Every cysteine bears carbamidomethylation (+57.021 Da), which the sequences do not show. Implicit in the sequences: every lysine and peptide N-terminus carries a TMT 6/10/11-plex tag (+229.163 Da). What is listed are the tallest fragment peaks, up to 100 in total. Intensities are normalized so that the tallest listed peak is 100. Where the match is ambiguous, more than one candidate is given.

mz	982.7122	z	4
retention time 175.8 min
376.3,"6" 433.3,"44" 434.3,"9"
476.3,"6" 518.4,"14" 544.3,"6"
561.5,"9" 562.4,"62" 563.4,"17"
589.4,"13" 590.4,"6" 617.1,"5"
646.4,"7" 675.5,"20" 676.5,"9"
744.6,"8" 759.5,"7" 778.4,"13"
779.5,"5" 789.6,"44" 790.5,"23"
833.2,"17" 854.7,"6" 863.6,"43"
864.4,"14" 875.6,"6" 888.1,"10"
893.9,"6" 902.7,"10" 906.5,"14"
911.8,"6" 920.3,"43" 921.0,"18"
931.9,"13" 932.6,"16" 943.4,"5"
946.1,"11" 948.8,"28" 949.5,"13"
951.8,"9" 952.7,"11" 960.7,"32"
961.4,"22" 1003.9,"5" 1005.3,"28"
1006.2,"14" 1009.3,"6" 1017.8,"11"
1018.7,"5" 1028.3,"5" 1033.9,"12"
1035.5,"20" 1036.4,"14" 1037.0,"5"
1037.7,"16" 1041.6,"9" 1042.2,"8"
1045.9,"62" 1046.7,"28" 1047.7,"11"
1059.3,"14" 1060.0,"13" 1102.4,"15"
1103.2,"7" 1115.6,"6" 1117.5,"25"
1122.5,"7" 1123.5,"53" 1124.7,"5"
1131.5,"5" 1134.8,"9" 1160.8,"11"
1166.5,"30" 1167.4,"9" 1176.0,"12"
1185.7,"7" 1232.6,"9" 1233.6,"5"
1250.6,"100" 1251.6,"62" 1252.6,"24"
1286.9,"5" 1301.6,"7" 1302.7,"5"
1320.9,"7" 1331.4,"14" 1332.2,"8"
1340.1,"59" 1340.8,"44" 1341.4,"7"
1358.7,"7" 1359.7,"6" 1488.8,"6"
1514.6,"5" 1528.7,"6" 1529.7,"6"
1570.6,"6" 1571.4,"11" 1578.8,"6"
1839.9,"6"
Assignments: 376.3: y1 +K; 433.3: y2 +G; 562.4: y3 +E; 675.5: y4 +L; 789.6: y5 +N; 902.7: y6 +L; 960.7: y15^2+; 1045.9: y17^2+ +GI; 1102.4: y18^2+ +I; 1176.0: y19^2+ +F; 1340.1: y22^2+ +PCA; 778.4: b5; 906.5: b6 +Q; 1035.5: b7 +E; 518.4: b7^2+; 1122.5: b8 +S; 1250.6: b9 +Q; 1578.8: b12 +PCA; 863.6: b13^2+ +F; 920.3: b14^2+ +I; 948.8: b15^2+ +G; 1005.3: b16^2+ +I; 1033.9: b17^2+ +G; 1232.6: b9-18; 434.3: y2 isotope; 563.4: y3 isotope; 676.5: y4 isotope; 779.5: b5 isotope; 790.5: y5 isotope; 1036.4: b7 isotope; 1251.6: b9 isotope
First choice: DGCSEQESQPCAFIGIGNSDQEMQQLNLEGK
Chance of being right: 0.99
Modifications: only the fixed ones | Chemical formula: C156[13C]8H261N43[15N]2O60S3 | Source protein: Recombining binding protein suppressor of hairless (RBPJ, Q06330) | Residues: 90-120 | Organism: Homo sapiens | Precursor neutral mass: 3926.820 Da

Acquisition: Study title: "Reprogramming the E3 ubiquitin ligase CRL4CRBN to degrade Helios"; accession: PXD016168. Sample species: Homo sapiens. Sample details: run type: fraction series; strain: Jurkat; material: cells; health: T-cell acute lymphoblastic leukemia cell line; time: 4 hours; tmt channels: vehicle (DMSO) x3, ALV1 1 µM, ALV2 1 µM; fraction: 13. The digest was prepared with trypsin. Spectra were acquired by CID fragmentation; the instrument was Orbitrap Fusion Lumos. Fragments were measured at unit resolution, so match them within 0.5 m/z.